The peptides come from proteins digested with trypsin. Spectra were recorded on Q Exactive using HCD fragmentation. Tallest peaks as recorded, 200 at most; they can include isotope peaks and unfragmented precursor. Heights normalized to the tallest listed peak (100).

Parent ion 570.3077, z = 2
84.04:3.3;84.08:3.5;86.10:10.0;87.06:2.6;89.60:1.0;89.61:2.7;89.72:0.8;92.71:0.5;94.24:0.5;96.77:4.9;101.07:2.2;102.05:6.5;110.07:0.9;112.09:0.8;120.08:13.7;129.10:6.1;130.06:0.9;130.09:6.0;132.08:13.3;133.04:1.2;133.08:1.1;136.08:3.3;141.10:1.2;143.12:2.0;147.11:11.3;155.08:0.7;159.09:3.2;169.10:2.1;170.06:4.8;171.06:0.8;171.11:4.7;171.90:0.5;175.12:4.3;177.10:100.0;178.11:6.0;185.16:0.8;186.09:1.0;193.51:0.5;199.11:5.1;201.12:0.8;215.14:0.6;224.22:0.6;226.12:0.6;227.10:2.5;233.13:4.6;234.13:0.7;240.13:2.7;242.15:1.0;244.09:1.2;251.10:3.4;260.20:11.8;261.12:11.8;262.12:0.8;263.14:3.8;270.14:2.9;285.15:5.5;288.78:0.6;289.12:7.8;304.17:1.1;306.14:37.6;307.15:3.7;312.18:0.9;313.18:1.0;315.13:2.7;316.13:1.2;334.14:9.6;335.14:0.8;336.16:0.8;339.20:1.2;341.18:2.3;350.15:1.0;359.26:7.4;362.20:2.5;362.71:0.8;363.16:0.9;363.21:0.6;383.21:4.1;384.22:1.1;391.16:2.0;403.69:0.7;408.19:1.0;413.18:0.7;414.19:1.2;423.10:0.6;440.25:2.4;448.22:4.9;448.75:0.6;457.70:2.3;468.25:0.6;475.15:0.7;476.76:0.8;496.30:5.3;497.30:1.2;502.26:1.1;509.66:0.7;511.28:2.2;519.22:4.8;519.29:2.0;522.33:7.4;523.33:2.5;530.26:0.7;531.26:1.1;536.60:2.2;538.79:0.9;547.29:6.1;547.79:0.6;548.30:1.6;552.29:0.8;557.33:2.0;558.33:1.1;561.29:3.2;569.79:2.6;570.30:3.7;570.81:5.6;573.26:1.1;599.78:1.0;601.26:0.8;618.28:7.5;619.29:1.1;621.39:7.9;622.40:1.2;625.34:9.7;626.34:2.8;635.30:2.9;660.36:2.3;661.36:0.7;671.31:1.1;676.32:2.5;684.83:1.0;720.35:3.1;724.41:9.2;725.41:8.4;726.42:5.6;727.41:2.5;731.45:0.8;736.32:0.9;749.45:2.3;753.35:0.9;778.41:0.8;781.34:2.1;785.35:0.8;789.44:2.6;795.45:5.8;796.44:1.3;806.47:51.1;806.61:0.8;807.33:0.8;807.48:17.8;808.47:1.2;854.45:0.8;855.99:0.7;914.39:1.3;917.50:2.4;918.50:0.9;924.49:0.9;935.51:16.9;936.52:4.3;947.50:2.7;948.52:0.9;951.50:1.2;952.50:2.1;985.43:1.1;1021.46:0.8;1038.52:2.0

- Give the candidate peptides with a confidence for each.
  1. [+57.0215]-FEGQVYVLK (fairly confident, 85%)
2. something unlisted (doubtful, 15%)

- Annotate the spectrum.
  177.10 a1, 806.47 y7, 306.14 a2, 807.48 y7 M+1, 935.51 y8, 120.08 imm. F, 260.20 y2, 147.11 y1, 86.10 imm. L/I, 334.14 b2, 621.39 y5, 618.28 b5, 522.33 y4, 359.26 y3, 102.05 imm. E, 129.10 y1-H2O, 178.11 a1 M+1, 130.09 y1-NH3, 285.15 internal GQV, 448.22 internal GQVY, 519.22 b4, 936.52 y8 M+1, 263.14 internal VY, 307.15 a2 M+1, 84.08 imm. K-NH3, 84.04 imm. E-H2O, 136.08 imm. Y, 561.29 parent-H2O 2+, 315.13 internal EGQ, 362.20 internal VYV, 523.33 y4 M+1, 917.50 y8-H2O, 749.45 y6, 101.07 imm. Q, 781.34 b6, 391.16 b3, 316.13 b2-H2O, 808.47 y7 M+2, 619.29 b5 M+1, 186.09 internal GQ, 363.16 a3, 918.50 y8-H2O M+1, 335.14 b2 M+1, 601.26 b5-NH3, 363.21 internal VYV M+1